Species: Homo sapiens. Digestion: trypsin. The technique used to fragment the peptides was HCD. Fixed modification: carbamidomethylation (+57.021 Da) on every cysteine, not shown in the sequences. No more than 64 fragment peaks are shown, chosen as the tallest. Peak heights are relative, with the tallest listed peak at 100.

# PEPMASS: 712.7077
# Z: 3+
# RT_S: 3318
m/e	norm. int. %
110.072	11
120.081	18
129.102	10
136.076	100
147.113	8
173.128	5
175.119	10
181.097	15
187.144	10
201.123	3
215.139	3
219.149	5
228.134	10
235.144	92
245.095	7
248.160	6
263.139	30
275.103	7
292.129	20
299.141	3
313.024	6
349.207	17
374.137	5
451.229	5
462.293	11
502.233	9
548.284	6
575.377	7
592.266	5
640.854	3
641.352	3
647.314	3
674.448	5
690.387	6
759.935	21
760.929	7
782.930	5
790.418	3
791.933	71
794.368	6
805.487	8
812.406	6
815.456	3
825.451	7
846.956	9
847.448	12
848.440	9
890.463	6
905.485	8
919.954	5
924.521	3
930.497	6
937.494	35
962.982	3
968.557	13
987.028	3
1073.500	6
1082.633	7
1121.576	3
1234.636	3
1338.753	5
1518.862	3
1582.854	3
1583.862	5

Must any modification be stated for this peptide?
Affirmative: oxidation on M6.

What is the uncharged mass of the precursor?
Applying (m/z − 1.00728) × 3 yields 2135.101 Da.

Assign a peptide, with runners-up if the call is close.
  YVYQPM[+15.9949]EKLYMVLITTK 99%

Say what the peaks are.
147.113 y1+ +K, 248.160 y2+ +T, 349.207 y3+ +T, 462.293 y4+ +I, 575.377 y5+ +L, 674.448 y6+ +V, 805.487 y7+ +M, 968.557 y8+ +Y, 1582.854 y13+, 791.933 y13++, 937.494 y15++ +YQ, 987.028 y16++ +V, 263.139 b2+ +YV, 129.102 y1-H2O+, 1518.862 y13-CH4SO+, 759.935 y13-CH4SO++, 782.930 y13-H2O++, 846.956 y14-H2O++, 847.448 y14-NH3++, 235.144 a2+, 187.144 internal-IT-CO, 215.139 internal-IT, 245.095 internal-PM[+15.9949], 292.129 internal-YQ, 374.137 internal-PM[+15.9949]E, 502.233 internal-PM[+15.9949]EK, 136.076 immonium Y, 1583.862 y13+ M+1

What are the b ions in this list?
b2.

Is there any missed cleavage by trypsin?
The missed-cleavage count is 1, with no cut after K8.